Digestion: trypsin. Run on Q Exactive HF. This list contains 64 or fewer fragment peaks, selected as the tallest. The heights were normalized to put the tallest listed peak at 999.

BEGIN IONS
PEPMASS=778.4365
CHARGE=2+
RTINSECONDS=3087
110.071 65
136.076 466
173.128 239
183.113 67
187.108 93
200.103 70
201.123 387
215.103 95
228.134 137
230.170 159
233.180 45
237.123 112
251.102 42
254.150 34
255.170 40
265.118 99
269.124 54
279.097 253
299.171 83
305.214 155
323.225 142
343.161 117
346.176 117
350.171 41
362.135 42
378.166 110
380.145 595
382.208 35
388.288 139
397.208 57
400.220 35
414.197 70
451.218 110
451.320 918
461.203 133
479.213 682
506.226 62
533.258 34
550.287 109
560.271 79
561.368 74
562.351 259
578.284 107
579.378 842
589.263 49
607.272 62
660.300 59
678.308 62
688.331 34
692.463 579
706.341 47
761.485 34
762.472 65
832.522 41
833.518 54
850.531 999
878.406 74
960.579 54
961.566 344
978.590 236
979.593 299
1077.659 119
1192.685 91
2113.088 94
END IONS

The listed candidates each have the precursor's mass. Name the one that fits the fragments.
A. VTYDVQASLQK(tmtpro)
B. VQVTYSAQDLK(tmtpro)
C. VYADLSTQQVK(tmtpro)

A
Matches among the b and y ions: 11 for A, 2 for B and 1 for C.

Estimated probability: 99%
Peak identities: 451.32 = y1, 579.38 = y2, 692.46 = y3, 850.53 = y5, 978.59 = y6, 1077.66 = y7, 1192.69 = y8, 201.12 = b2, 479.21 = b4, 578.28 = b5, 706.34 = b6, 561.37 = y2-H2O, 562.35 = y2-NH3, 761.49 = y4-H2O, 762.47 = y4-NH3, 832.52 = y5-H2O, 960.58 = y6-H2O, 961.57 = y6-NH3, 183.11 = b2-H2O, 346.18 = b3-H2O, 461.20 = b4-H2O, 560.27 = b5-H2O, 688.33 = b6-H2O, 173.13 = a2, 451.22 = a4, 550.29 = a5, 187.11 = int(DV-CO), 200.10 = int(QA), 215.10 = int(DV), 228.13 = int(VQ), 237.12 = int(TY-CO), 251.10 = int(YD-CO), 265.12 = int(TY), 279.10 = int(YD), 299.17 = int(VQA), 343.16 = int(DVQ), 362.14 = int(TYD-H2O), 378.17 = int(YDV), 380.15 = int(TYD), 400.22 = int(QASL), 414.20 = int(DVQA), 506.23 = int(YDVQ), 136.08 = imm. Y, 305.21 = tag ion